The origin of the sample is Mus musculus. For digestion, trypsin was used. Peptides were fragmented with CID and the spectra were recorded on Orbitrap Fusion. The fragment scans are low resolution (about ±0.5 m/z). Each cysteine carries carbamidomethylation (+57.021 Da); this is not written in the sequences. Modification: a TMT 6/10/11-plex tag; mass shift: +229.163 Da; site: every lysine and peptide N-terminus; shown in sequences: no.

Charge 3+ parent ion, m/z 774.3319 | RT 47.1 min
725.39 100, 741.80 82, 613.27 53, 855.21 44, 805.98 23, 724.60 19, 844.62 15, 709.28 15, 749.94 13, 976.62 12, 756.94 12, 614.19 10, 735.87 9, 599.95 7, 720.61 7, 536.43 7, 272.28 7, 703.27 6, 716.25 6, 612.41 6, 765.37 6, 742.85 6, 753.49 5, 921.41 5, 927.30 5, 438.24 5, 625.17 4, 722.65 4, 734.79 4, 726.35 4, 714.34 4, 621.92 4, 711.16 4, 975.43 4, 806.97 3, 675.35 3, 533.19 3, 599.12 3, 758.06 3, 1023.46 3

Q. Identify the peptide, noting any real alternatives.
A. HMDPPPAPM[+15.9949]QDRS[+79.9663]PS[+79.9663]PR
Confidence: 0.98

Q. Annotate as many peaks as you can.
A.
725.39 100 n/a, 741.80 82 precursor-98^3, 613.27 53 b3, 855.21 44 y14^2, 805.98 23 y14-98^2, 724.60 19 n/a, 844.62 15 b13-98^2, 709.28 15 y11^2, 749.94 13 n/a, 976.62 12 b15-98^2, 756.94 12 n/a, 614.19 10 b3 isotope, 735.87 9 n/a, 599.95 7 n/a, 720.61 7 n/a, 536.43 7 y4, 272.28 7 y2, 703.27 6 y5, 716.25 6 n/a, 612.41 6 n/a, 765.37 6 n/a, 742.85 6 n/a, 753.49 5 n/a, 921.41 5 n/a, 927.30 5 n/a, 438.24 5 y4-98, 625.17 4 n/a, 722.65 4 n/a, 734.79 4 n/a, 726.35 4 n/a, 714.34 4 n/a, 621.92 4 n/a, 711.16 4 n/a, 975.43 4 b7, 806.97 3 n/a, 675.35 3 n/a, 533.19 3 n/a, 599.12 3 n/a, 758.06 3 n/a, 1023.46 3 n/a